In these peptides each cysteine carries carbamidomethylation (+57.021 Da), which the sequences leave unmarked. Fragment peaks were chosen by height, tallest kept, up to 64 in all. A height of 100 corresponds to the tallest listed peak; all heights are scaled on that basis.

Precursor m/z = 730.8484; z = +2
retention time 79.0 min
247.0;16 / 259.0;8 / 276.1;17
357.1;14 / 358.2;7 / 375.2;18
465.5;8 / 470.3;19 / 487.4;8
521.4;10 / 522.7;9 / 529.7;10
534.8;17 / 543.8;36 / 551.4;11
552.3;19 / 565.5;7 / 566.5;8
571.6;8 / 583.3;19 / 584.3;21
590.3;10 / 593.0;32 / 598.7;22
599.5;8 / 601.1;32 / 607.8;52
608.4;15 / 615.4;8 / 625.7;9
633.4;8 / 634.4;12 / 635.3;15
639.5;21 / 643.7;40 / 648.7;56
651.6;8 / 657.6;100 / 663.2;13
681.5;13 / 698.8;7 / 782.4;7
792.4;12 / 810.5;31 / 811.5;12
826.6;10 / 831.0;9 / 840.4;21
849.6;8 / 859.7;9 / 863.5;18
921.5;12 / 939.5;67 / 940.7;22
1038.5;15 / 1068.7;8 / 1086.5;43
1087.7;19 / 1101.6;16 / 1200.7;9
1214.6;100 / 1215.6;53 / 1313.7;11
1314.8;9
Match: IHTLSEEEFQVE
ID confidence: 99%
Calculated mass: 1459.6831 Da
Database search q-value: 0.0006
From protein: V-type proton ATPase subunit E (vma4, O13687)
Organism: Schizosaccharomyces pombe
Neutral mass: 1459.682 Da
Residues whose order the peaks leave open: I1-S5
Fragment ions:
247.0	y2
375.2	y3
552.3	b5
681.5	b6
810.5	b7
939.5	b8
470.3	b8²⁺
1086.5	b9
543.8	b9²⁺
1214.6	b10
607.8	b10²⁺
1313.7	b11
657.6	b11²⁺
633.4	y5-H2O
792.4	b7-H2O
921.5	b8-H2O
1068.7	b9-H2O
782.4	a7
811.5	b7 13C
940.7	b8 13C
1087.7	b9 13C
1215.6	b10 13C
1314.8	b11 13C

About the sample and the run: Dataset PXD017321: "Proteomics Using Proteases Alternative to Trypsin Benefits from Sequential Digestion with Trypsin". Taxon: Schizosaccharomyces pombe OY26. Recorded for this sample: strain: oy26; material: whole cell lysate; extract: in-gel digest with GluC. Protease used: Glu-C. Tandem mass spectra were obtained on LTQ Orbitrap Elite by means of CID fragmentation. Fragment masses are of low resolution, good to about 0.5 m/z.